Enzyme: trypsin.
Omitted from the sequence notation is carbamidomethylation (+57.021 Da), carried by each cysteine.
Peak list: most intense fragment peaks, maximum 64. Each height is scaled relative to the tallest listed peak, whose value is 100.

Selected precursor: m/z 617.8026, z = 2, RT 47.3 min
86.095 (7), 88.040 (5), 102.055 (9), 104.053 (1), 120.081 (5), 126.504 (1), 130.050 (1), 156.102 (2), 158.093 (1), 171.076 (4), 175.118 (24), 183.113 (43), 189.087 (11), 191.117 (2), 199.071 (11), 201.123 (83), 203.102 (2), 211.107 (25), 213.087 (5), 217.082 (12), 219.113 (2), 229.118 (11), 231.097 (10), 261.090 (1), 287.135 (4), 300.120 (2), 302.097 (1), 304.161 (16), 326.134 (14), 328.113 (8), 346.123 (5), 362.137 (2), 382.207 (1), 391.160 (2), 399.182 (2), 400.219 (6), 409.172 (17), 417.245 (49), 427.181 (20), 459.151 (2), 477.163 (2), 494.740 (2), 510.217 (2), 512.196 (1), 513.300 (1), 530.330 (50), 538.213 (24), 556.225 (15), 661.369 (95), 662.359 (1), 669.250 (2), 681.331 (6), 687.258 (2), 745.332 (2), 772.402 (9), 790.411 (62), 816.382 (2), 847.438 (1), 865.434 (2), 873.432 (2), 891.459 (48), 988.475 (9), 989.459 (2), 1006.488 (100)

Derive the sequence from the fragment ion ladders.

The 2+ precursor at m/z 617.8026 corresponds to a neutral mass of 1233.591 Da.

y fragments, read from the C-terminus, starting with one water and one proton (19.018):
y1 175.118: +156.100 = R
y2 304.161: +129.043 = E
y3 417.245: +113.084 = L/I
y4 530.330: +113.085 = L/I
y5 661.369: +131.039 = M
y6 790.411: +129.042 = E
y7 891.459: +101.048 = T
y8 1006.488: +115.029 = D
From the final y ion to the whole peptide (MH+): 228.11 = a gap, perhaps D + L/I, or E + V, or M + P

Together the steps give {228.11}DTEMLLER, with each open stretch written as its mass. Mass does not tell L from I, so L stands for either.

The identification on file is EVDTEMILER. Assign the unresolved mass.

EV weighs 228.111, for the gap of 228.11.
Calculated mass 1233.591 Da; observed 1233.591 Da.

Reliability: 99%
Peak labels:
175.118,y1 +R
304.161,y2 +E
417.245,y3 +L
530.330,y4 +I
661.369,y5 +M
790.411,y6 +E
891.459,y7 +T
1006.488,y8 +D
229.118,b2 +EV
158.093,y1-17
287.135,y2-17
400.219,y3-17
513.300,y4-17
772.402,y6-18
988.475,y8-18
989.459,y8-17
494.740,y8-18^2
211.107,b2-18
326.134,b3-18
427.181,b4-18
556.225,b5-18
687.258,b6-18
102.055,a1
201.123,a2
189.087,internal-DT-28
199.071,internal-DT-18
203.102,internal-TE-28
213.087,internal-TE-18
217.082,internal-DT
231.097,internal-TE
261.090,internal-EM
328.113,internal-DTE-18
346.123,internal-DTE
362.137,internal-TEM
477.163,internal-DTEM
86.095,imm. L/I
88.040,imm. D
104.053,imm. M